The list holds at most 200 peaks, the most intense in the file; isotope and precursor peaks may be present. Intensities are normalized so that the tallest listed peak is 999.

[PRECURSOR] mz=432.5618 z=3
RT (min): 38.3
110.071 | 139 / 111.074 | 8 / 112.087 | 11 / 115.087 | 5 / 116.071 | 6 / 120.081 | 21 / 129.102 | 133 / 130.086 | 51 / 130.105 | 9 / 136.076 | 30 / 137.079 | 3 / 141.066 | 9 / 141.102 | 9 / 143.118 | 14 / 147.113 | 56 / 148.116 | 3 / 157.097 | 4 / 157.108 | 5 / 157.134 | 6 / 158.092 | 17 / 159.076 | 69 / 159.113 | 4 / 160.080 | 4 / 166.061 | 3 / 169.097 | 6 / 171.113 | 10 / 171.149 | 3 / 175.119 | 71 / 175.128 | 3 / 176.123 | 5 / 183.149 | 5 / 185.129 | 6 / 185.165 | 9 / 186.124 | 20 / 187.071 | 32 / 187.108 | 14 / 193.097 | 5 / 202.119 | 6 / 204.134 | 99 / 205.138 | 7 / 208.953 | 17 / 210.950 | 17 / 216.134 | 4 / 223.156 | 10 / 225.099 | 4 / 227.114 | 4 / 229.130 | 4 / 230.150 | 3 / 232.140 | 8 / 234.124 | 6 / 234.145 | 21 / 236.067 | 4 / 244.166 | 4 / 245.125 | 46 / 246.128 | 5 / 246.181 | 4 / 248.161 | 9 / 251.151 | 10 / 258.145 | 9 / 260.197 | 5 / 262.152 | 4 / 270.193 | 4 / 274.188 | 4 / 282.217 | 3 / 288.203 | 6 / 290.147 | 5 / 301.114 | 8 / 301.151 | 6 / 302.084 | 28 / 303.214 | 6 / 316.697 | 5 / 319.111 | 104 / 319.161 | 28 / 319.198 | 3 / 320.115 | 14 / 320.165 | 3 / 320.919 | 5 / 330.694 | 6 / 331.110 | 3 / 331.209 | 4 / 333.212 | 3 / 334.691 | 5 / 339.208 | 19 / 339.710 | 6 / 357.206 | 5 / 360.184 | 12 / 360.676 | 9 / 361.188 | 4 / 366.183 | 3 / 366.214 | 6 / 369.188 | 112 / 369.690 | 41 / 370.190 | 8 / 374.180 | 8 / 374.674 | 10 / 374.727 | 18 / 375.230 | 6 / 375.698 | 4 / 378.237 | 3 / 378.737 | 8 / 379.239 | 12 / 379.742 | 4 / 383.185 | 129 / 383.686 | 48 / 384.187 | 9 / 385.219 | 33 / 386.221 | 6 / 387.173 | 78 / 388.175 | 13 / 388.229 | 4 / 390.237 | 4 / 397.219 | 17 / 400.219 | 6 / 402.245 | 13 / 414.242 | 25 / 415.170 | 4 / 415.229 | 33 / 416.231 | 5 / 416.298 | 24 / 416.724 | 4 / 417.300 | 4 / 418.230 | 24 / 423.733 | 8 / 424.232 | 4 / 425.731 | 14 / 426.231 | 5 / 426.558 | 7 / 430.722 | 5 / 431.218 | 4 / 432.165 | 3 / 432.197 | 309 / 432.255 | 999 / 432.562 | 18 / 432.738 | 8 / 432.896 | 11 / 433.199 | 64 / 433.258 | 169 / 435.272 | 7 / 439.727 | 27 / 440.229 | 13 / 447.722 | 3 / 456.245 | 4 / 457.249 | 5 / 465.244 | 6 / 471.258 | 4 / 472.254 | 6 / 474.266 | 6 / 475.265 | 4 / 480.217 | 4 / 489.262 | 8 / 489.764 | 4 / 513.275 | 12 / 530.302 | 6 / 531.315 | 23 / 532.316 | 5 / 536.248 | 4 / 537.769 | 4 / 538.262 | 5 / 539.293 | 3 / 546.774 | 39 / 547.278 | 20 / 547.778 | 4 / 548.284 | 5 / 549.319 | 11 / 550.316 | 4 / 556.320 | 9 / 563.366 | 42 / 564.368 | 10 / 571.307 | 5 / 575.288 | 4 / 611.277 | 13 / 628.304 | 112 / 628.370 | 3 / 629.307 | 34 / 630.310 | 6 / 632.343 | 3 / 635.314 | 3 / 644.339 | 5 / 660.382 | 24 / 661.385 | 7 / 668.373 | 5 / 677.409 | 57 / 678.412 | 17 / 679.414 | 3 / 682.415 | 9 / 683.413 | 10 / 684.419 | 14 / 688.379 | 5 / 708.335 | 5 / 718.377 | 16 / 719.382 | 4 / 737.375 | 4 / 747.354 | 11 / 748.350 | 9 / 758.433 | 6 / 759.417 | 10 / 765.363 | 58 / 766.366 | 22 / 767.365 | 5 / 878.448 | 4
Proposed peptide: RLDQDHLVDGK (0.99)
Precursor mass error: +0.5 ppm
Backbone bonds with an ion: 9 of 10
Marked peaks: 110.071 imm. H, 129.102 y1-H2O, 383.185 b6²⁺, 628.304 b5, 204.134 y2, 765.363 b6, 147.113 y1, 130.086 y1-NH3, 383.686 b6²⁺+i, 546.774 b9²⁺, 629.307 b5+i, 385.219 b3, 319.161 y3, 439.727 b7²⁺, 418.230 y4, 531.315 y5, 766.366 b6+i, 186.124 y2-H2O, 547.278 b9²⁺+i, 432.562 p³⁺, 187.108 y2-NH3, 611.277 b5-NH3, 440.229 b7²⁺+i, 513.275 b4, 747.354 b6-H2O, 432.896 p³⁺+i, 112.087 imm. R-NH3, 374.674 b6-NH3²⁺, 130.105 y1-H2O+i, 384.187 b6²⁺+2i, 489.262 b8²⁺, 374.180 b6-H2O²⁺, 111.074 imm. H+i, 205.138 y2+i, 426.558 p-H2O³⁺, 386.221 b3+i, 465.244 DHLV internal, 400.219 y4-H2O, 630.310 b5+2i, 301.151 y3-H2O, 430.722 b7-H2O²⁺, 538.262 b9-NH3²⁺, 668.373 y6, 334.691 y6²⁺, 532.316 y5+i, 767.365 b6+2i, 548.284 b9²⁺+3i, 575.288 b10²⁺, 537.769 b9-H2O²⁺, 270.193 b2, 489.764 b8²⁺+i, 547.778 b9²⁺+2i, 878.448 b7, 447.722 y8-NH3²⁺, 320.165 y3+i, 148.116 y1+i

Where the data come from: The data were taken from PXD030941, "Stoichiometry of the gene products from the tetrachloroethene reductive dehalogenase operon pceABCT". The sample was prepared from Dehalobacter restrictus. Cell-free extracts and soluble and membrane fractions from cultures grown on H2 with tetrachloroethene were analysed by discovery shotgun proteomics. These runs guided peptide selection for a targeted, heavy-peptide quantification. Cleaved with trypsin. Mass spectrometer: Orbitrap Exploris 480. Fragmentation method: HCD.